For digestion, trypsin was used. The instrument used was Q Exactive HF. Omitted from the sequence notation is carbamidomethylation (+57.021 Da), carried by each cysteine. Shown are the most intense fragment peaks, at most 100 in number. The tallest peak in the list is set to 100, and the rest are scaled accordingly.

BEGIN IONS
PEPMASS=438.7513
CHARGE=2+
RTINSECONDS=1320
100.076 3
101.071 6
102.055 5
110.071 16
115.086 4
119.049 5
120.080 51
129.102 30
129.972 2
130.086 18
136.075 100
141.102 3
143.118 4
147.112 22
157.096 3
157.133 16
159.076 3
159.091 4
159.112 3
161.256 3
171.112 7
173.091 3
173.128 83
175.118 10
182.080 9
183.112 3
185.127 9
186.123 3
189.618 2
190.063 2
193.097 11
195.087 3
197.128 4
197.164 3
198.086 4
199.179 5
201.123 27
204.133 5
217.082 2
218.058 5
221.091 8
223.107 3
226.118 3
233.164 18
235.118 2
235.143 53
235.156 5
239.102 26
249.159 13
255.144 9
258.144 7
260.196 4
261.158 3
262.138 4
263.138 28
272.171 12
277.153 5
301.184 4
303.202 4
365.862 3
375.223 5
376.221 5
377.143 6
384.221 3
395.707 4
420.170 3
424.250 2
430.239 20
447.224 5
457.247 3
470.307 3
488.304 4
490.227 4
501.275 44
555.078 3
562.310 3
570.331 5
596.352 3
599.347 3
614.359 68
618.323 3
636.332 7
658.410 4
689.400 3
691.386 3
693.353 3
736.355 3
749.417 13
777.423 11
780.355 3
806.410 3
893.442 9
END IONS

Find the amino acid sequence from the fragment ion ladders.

Precursor (2+) at m/z 438.7513: neutral mass 875.488 Da.

y series, C-terminal residue first, counted from water plus a proton (19.018):
y1 175.118: +156.100 = R
y2 272.171: +97.053 = P
y4 430.239: +158.068 = a gap consistent with A + S, or G + T
y5 501.275: +71.036 = A
y6 614.359: +113.084 = L/I
y7 777.423: +163.064 = Y
Interval from the last y ion to the full peptide (MH+): 99.07 = V

b series, read from the N-terminus, starting from a proton (1.007):
b2 263.138: +262.131 = a gap consistent with V + Y
b3 376.221: +113.083 = L/I

Combined: VYLA[158.068 Da]PR. These steps give only the mass of each gap. I and L are not distinguished.

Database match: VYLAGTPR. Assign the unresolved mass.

The gap of 158.068 is GT, calculated 158.069.
Calculated mass 875.487 Da; observed 875.488 Da.

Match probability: 0.99
Fragment annotation:
m/z 175.118: y1
m/z 272.171: y2
m/z 430.239: y4
m/z 501.275: y5
m/z 614.359: y6
m/z 777.423: y7
m/z 263.138: b2
m/z 376.221: b3
m/z 255.144: y2-NH3
m/z 596.352: y6-H2O
m/z 235.143: a2
m/z 136.075: imm. Y